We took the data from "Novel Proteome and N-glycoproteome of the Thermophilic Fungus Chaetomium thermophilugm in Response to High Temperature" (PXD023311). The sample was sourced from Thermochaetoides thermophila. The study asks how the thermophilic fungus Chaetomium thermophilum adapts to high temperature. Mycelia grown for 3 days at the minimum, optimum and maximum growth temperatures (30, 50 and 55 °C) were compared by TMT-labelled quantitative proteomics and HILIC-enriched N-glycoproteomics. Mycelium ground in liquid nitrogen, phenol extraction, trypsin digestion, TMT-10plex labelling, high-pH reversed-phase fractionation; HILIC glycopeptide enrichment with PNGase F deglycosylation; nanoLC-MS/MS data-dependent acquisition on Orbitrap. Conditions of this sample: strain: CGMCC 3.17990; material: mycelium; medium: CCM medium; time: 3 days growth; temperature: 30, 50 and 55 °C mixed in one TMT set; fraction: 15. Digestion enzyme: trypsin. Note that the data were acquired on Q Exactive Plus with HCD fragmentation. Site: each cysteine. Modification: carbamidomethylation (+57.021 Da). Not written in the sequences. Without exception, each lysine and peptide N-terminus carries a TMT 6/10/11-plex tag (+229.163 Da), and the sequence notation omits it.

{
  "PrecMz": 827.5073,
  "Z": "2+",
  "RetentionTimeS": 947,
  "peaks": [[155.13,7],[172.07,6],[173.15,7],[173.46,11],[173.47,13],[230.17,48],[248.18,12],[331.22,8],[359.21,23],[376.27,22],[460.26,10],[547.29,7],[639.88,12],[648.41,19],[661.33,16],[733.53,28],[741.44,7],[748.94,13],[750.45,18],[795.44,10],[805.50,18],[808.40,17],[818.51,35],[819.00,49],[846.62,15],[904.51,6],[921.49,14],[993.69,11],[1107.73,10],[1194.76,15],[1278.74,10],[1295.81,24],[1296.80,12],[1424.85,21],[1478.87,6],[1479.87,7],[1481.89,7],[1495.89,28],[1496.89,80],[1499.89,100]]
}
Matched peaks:
y1	376.27
y2	733.53
y3	846.62
y4	993.69
y5	1107.73
y6	1194.76
y7	1295.81
y7^2	648.41
b1	359.21
b2	460.26
b3	547.29
b4	661.33
b5	808.40
b6	921.49
b7	1278.74
b7^2	639.88
a1	331.22
prec-H2O^2	818.51
prec-NH3^2	819.00
tag ion	230.17
Proposed sequence: ETSNFIKK
Assignment confidence: 99%
Formula: C67[13C]12H131N14[15N]3O20; Monoisotopic mass: 1653.0070 Da; Precursor error: -4.2 ppm; Backbone bonds with an ion: 7 of 7; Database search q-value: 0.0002; Protein: Elongation factor 1-alpha (CTHT_0012210, G0S136); Observed mass: 1653.000 Da; Residues whose order the peaks leave open: none